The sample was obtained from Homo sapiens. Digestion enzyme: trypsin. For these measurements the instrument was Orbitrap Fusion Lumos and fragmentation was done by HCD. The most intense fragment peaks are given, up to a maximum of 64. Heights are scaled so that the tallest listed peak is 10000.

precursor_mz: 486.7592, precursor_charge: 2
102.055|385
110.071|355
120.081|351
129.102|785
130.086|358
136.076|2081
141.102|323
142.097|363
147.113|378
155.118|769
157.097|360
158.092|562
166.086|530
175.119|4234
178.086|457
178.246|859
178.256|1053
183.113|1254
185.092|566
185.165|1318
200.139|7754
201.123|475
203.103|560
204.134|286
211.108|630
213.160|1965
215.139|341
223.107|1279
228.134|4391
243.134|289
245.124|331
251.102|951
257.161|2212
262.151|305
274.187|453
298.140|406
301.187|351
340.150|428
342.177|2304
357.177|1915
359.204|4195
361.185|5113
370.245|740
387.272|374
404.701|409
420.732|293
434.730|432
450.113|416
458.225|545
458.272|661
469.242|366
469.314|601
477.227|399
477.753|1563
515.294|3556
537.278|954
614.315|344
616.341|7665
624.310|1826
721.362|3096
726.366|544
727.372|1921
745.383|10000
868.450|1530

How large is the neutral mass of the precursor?
Using (m/z − 1.00728) × 2, the mass is 971.504 Da.

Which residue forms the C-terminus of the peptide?
It is arginine (R).

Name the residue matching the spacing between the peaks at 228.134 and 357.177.
The peaks are 129.043 apart, matching glutamate (E) with residue mass 129.043.

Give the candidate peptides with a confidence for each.
NLETGVPSR
Match confidence: 0.99
Next best: none in contention

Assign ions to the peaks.
mz,ion
175.119,y1
262.151,y2
359.204,y3
458.272,y4
515.294,y5
616.341,y6
745.383,y7
228.134,b2
357.177,b3
458.225,b4
614.315,b6
158.092,y1-NH3
245.124,y2-NH3
342.177,y3-NH3
727.372,y7-H2O
420.732,y8-H2O²⁺
211.108,b2-NH3
340.150,b3-NH3
200.139,a2
477.753,precursor-H2O²⁺
129.102,int GV-CO
157.097,int GV
185.092,int PS
215.139,int LE-CO
243.134,int LE
102.055,Imm-E

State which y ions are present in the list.
y1, y2, y3, y4, y5, y6 and y7.

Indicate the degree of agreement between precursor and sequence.
Calculated m/z 486.7591 implies an error of +0.2 ppm.

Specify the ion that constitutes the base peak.
Identity of m/z 745.383: y7 - the last 7 residues (ETGVPSR), charge 1+.

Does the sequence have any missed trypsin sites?
No missed sites.